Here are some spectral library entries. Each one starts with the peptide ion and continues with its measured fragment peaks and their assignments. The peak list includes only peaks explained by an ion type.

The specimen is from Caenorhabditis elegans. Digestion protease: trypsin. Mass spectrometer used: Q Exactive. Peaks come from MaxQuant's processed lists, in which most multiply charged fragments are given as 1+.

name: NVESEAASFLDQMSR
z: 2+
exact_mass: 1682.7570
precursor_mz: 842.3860
    m/z (Th)        Abund          ion
     186.123          100           a2
     983.467           81           y8
     214.118           57           b2
    1341.606           53          y12
    1054.495           53           y9
     521.249           40           y4
    1125.538           39          y10
    1470.646           32          y13
     343.161           15           b3
    1254.577            9          y11
     896.423            8           y7
Confidence in the match: very high